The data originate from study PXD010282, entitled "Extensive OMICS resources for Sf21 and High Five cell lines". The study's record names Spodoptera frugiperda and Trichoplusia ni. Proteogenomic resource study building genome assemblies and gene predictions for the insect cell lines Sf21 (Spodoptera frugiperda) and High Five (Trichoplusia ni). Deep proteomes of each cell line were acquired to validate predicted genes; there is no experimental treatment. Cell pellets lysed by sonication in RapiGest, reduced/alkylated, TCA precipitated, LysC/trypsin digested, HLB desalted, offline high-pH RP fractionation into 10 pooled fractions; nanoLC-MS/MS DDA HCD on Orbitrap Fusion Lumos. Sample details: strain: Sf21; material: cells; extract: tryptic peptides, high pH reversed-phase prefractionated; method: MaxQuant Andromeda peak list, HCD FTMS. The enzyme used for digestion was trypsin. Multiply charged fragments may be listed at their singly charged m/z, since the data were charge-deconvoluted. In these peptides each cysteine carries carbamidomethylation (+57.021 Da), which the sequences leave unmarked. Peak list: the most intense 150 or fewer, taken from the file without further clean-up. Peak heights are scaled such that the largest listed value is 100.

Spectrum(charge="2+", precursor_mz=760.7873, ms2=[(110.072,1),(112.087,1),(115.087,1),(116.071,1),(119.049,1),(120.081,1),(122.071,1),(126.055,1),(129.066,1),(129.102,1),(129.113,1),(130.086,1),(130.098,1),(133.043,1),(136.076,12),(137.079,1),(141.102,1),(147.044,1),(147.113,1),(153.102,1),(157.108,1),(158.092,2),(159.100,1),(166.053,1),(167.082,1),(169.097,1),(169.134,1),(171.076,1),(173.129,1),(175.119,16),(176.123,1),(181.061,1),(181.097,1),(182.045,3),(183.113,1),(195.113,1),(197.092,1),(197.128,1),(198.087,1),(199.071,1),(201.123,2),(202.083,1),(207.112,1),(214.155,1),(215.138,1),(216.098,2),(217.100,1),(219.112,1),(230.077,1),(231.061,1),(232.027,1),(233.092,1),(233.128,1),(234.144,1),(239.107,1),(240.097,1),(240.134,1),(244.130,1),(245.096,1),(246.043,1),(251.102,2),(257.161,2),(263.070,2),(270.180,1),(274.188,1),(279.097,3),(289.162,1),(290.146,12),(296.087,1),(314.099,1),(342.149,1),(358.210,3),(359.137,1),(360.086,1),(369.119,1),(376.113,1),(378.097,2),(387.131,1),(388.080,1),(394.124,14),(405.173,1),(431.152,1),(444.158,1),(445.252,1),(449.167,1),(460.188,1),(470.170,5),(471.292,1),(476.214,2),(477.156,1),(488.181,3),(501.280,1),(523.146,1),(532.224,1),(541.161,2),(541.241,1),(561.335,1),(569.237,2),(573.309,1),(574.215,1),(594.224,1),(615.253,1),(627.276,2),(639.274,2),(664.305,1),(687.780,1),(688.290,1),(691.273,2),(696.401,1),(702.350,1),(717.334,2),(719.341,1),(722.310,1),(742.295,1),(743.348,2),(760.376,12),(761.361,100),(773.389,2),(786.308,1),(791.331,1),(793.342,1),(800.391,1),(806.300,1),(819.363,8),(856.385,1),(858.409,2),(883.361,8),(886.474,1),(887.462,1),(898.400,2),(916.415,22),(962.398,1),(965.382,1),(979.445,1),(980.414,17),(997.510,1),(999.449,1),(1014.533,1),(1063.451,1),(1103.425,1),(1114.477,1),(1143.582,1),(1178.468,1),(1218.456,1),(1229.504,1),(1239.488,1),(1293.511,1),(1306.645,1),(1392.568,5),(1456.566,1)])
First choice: YDDM[Oxidation]PPM[Oxidation]YADDR (confident)
Chemical formula: C63H89N15O25S2
Theoretical neutral mass: 1519.5595 Da
Error: +0.3 ppm
Intensity explained: 41%
Bond coverage: 10 of 11
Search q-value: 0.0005
Protein match: RNA-binding protein 4.1 isoform X1 (LOC118275408, A0A2H1V535)
Taxon: Spodoptera frugiperda
Residues whose order the peaks leave open: Y1-D2
Identified fragments: 112.087 -> immonium R-NH3; 129.113 -> immonium R; 136.076 -> immonium Y; 137.079 -> immonium Y 13C; 157.108 -> y(1)-H2O; 158.092 -> y(1)-NH3; 175.119 -> y(1); 176.123 -> y(1) 13C; 195.113 -> internal PP; 217.100 -> internal M[Oxidation]P-CO; 231.061 -> internal DD; 245.096 -> internal M[Oxidation]P; 251.102 -> a(2); 263.070 -> internal DM[Oxidation]; 279.097 -> b(2); 290.146 -> y(2); 342.149 -> internal M[Oxidation]PP; 376.113 -> b(3)-H2O; 378.097 -> internal DDM[Oxidation]; 394.124 -> b(3); 405.173 -> y(3); 476.214 -> y(4); 523.146 -> b(4)-H2O; 541.161 -> b(4); 574.215 -> b(5)-CH4SO; 594.224 -> internal PM[Oxidation]YAD; 639.274 -> y(5); 691.273 -> internal PPM[Oxidation]YAD; 722.310 -> y(6)-CH4SO; 786.308 -> y(6); 819.363 -> y(7)-CH4SO; 883.361 -> y(7); 916.415 -> y(8)-CH4SO; 962.398 -> y(8)-H2O; 980.414 -> y(8); 1063.451 -> y(9)-CH4SO; 1293.511 -> y(11)-CH4SO